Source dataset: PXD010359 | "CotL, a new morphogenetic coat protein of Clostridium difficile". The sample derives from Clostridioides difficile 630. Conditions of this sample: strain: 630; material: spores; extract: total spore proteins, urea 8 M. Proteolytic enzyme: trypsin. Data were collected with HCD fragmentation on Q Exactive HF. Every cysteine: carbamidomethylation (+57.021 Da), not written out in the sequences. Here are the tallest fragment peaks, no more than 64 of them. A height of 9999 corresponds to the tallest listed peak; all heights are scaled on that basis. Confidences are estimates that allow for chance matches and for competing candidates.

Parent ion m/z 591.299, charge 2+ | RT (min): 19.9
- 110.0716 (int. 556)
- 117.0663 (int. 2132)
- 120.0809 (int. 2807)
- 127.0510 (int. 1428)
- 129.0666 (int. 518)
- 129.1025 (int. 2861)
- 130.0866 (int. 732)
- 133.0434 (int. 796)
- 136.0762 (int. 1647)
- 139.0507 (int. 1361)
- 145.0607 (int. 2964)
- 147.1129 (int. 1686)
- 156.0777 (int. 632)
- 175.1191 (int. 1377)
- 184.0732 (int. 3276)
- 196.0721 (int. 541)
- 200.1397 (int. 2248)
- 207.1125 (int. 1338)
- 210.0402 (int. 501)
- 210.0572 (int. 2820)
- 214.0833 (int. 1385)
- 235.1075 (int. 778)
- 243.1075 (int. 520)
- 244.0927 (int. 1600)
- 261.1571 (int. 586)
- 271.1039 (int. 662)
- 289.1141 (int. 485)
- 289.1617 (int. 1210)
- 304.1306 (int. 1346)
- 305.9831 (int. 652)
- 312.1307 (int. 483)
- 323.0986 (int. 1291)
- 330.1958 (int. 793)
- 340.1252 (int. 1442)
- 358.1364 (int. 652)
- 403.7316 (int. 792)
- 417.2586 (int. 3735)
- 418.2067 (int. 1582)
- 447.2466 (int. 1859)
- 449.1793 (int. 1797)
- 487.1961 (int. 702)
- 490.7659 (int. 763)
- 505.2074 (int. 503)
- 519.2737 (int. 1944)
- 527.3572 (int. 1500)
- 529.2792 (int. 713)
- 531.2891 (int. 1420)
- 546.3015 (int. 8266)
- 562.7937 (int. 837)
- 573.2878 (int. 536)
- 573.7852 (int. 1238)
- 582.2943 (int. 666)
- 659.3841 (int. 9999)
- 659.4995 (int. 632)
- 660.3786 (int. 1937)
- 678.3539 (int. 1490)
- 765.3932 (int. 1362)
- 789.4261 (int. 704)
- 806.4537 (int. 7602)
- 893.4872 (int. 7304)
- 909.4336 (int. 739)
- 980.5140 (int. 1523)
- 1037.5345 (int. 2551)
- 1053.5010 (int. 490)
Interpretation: GSGSSFIENRK
Confidence in the match: 0.99
Modified residues: none | Monoisotopic mass: 1180.5836 Da | Explained intensity: 66% | Backbone bonds with an ion: 9 of 10 | Protein: L-lactate oxidase (CD630_23870, Q181X1) | Protein positions: 40-50 | Protein's organism: Clostridioides difficile | Order not fixed by the main ion series: N9-R10
Fragment ions: 659.3841 (y5) | 546.3015 (y4) | 806.4537 (y6) | 893.4872 (y7) | 417.2586 (y3) | 184.0732 (b3-H2O) | 145.0607 (b2) | 129.1025 (y1-H2O) | 120.0809 (immonium F) | 1037.5345 (y9) | 117.0663 (a2) | 519.2737 (y9^2+) | 447.2466 (y7^2+) | 147.1129 (y1) | 244.0927 (EN internal) | 980.5140 (y8) | 127.0510 (b2-H2O) | 207.1125 (SF-CO internal) | 562.7937 (y10^2+) | 330.1958 (y5^2+) | 403.7316 (y6^2+) | 235.1075 (SF internal) | 490.7659 (y8^2+) | 130.0866 (y1-NH3) | 529.2792 (y4-NH3) | 789.4261 (y6-NH3) | 582.2943 (p-H2O^2+) | 271.1039 (b4-H2O) | 358.1364 (b5-H2O) | 505.2074 (b6-H2O) | 289.1141 (b4)